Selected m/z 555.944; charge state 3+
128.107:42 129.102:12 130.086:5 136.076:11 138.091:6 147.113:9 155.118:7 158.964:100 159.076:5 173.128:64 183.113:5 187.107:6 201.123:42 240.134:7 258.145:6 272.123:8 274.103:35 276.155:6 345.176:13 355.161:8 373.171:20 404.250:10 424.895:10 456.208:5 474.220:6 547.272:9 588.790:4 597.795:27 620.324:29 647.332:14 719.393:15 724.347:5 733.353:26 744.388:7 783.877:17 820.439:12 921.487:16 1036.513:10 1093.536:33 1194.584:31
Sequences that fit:
1) VTGDVTGDTTVSEKEK, probability 0.99
Mods: none | Chemical formula: C68H116N18O30 | Share of listed intensity explained: 73% | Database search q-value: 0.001 | Specificity: one end was not made by the enzyme
Peak annotations:
y1	147.113
y2	276.155
y3	404.250
y5	620.324
y6	719.393
y7	820.439
y8	921.487
y9	1036.513
y10	1093.536
y10^2+	547.272
y11	1194.584
y11^2+	597.795
y12^2+	647.332
y14^2+	733.353
y15^2+	783.877
b2	201.123
b3	258.145
b4	373.171
y1-18	129.102
y1-17	130.086
y11-18^2+	588.790
y14-18^2+	724.347
b2-18	183.113
b3-18	240.134
b4-18	355.161
a2	173.128
a4	345.176
TG internal	159.076
VS internal	187.107
GDV internal	272.123
TGD internal	274.103
SEKE internal	474.220

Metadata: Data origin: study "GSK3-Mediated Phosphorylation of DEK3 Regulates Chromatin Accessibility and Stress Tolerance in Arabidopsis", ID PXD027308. Species of origin: Arabidopsis thaliana. Sample details: material: seedling nuclei; time: 10 days old; genotype: DEK3 T313D-GFP (phospho-mimic); treatment: GFP immunoprecipitation; extract: anti-GFP pull-down of cross-linked nuclear extract. For digestion, trypsin was used. Instrument and fragmentation method: Q Exactive, HCD.